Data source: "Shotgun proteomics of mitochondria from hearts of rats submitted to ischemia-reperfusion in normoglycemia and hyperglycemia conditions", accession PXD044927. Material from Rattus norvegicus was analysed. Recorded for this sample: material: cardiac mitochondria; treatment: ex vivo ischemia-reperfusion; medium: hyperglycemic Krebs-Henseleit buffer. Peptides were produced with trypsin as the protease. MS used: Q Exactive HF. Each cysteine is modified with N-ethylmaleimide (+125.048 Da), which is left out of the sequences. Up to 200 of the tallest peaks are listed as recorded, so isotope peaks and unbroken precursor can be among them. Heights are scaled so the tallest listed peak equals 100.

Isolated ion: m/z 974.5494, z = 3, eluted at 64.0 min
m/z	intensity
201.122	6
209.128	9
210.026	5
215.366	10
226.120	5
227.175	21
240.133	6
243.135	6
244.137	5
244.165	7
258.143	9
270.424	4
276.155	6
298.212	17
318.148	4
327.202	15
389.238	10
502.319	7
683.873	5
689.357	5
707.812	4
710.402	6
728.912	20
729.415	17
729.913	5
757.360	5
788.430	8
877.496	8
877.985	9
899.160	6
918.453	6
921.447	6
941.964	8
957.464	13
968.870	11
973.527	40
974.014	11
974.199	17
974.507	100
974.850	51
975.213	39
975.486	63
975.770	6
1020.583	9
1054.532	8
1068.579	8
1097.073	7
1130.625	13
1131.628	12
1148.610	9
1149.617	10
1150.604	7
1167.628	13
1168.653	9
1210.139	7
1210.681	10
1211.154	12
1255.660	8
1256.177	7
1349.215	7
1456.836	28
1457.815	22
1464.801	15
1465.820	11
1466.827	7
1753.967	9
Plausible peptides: {"LLALSQEHKFPTVPTKSELAVEILEK picked at isotope +1": 0.75, "LLALSQ[Deamidated]EHKFPTVPTKSELAVEILEK": 0.10}
Protein: Myomesin-1 (Myom1, A0A8I6GBP8)
Species: Rattus norvegicus
Assigned peaks (top candidate):
1456.836 → y13
227.175 → b2
728.912 → y13^2
298.212 → b3
729.415 → y13^2 isotope
1464.801 → b13
327.202 → int(PTK)
1167.628 → b10
1130.625 → y10
1131.628 → y10 isotope
389.238 → y3
1149.617 → b10-H2O
1020.583 → b9
258.143 → y2-H2O
1753.967 → y16
1255.660 → y22^2
877.496 → y16^2
1210.139 → b22^2
502.319 → y4
1150.604 → b10-NH3
276.155 → y2
729.913 → y13^2 2nd isotope